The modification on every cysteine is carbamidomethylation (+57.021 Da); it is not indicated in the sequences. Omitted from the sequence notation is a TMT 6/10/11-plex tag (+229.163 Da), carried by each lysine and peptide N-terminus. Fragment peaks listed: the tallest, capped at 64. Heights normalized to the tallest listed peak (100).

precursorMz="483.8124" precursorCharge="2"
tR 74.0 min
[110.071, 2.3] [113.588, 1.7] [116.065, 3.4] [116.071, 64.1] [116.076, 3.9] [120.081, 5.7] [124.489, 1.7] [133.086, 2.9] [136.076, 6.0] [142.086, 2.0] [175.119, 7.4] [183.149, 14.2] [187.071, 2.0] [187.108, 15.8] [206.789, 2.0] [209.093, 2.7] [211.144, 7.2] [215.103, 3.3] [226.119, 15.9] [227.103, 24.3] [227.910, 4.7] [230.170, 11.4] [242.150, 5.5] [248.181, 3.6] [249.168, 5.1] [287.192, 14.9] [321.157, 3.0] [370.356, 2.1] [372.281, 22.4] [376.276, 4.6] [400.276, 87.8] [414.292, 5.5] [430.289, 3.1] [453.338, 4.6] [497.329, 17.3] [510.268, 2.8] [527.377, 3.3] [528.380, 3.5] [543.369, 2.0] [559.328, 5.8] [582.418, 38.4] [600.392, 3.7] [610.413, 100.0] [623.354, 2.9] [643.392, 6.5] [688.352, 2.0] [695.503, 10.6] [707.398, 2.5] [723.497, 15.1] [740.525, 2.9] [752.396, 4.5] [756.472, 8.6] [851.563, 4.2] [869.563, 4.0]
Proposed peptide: GLPLLQP [tentative]; or GIPLLQP [tentative]
The I/L forms fit the peaks equally well.
Observed mass: 965.610 Da
Ions assigned under the best match:
* 116.071 = y1
* 287.192 = b1
* 400.276 = b2
* 497.329 = b3
* 610.413 = b4
* 723.497 = b5
* 851.563 = b6
* 226.119 = y2-18
* 227.103 = y2-17
* 372.281 = a2
* 582.418 = a4
* 695.503 = a5
* 183.149 = int. LP-28
* 211.144 = int. LP
* 242.150 = int. LQ
* 230.170 = intact tag

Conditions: The biological material was derived from Homo sapiens. Conditions of this sample: strain: HEK293; material: cell lysate; treatment: anti-myc co-immunoprecipitation (PMP22 bait); extract: anti-myc immunoprecipitate; method: TMT 6-plex, MudPIT LC-MS/MS. Enzyme used for proteolysis: trypsin. The method of fragmentation was HCD.